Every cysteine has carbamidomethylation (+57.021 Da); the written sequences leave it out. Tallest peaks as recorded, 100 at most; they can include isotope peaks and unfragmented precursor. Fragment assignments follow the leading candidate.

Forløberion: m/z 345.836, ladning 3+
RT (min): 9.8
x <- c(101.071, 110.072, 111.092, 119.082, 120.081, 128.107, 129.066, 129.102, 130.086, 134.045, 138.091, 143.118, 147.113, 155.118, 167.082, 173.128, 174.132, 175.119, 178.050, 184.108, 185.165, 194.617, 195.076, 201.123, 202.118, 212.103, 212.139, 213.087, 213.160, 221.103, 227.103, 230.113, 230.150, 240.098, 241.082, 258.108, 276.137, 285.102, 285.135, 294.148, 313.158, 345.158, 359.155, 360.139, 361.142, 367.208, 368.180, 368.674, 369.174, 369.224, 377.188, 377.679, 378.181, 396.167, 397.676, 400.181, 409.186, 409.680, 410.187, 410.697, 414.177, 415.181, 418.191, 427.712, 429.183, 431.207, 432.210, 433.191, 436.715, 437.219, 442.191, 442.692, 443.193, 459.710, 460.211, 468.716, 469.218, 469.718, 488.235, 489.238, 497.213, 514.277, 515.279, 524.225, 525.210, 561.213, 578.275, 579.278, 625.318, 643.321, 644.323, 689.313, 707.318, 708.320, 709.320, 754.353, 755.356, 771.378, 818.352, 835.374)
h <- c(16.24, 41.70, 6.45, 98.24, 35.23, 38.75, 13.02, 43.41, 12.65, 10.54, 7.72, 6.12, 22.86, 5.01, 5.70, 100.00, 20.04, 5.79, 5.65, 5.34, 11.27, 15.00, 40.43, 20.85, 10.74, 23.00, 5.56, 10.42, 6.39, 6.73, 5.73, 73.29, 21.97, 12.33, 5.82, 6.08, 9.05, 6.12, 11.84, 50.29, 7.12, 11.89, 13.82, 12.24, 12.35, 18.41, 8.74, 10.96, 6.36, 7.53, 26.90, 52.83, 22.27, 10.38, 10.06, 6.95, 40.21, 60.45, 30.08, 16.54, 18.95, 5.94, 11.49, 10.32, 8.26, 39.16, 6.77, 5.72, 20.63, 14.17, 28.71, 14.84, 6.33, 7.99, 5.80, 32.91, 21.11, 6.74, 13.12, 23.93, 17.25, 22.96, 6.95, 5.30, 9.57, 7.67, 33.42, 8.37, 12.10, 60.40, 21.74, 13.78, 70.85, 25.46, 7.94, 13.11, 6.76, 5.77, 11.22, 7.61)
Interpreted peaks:
- y1 +K, 147.113
- y2 +M[+15.9949], 294.148
- y3 +H, 431.207
- y4 +F, 578.275
- y5 +E, 707.318
- y6 +Q, 835.374
- y6^2+, 418.191
- y7^2+ +T, 468.716
- b2 +VT, 201.123
- y1-H2O, 129.102
- y1-NH3, 130.086
- y2-CH4SO, 230.150
- y2-H2O, 276.137
- y3-CH4SO, 367.208
- y3-NH3, 414.177
- y4-CH4SO, 514.277
- y5-CH4SO, 643.321
- y5-H2O, 689.313
- y6-CH4SO, 771.378
- y6-NH3, 818.352
- y6-H2O^2+, 409.186
- y6-NH3^2+, 409.680
- y7-CH4SO^2+, 436.715
- y7-H2O^2+, 459.710
- a2, 173.128
- internal TQE, 359.155
- internal EFHM[+15.9949], 561.213
- immonium Q, 101.071
- immonium H, 110.072
- immonium F, 120.081
- a2 13C, 174.132
- y3-NH3 13C, 415.181
- y3 13C, 432.210
- y7-CH4SO^2+ 13C, 437.219
- y7-H2O^2+ 13C, 460.211
- y7^2+ 13C, 469.218
- y7^2+ 13C2, 469.718
- y4-CH4SO 13C, 515.279
- y4 13C, 579.278
- y5-CH4SO 13C, 644.323
- y5 13C, 708.320
- y5 13C2, 709.320
Hits:
- VTQEFHM[+15.9949]K, confident
Modified residues: oxidation on M7; Chemical formula: C45H70N12O14S; Explained intensity: 54%; Bond coverage: 7 of 7; Source protein: Apolipoprotein B-100 (APOB, P04114); Neutral mass: 1034.486 Da; Residues the ladder does not order: none

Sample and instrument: organism=Homo sapiens. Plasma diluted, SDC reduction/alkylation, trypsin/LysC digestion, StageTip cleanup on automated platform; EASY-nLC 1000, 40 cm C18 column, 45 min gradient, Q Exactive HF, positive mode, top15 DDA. Sample conditions: material: blood plasma. Protease used: trypsin. Method used for fragmentation: HCD.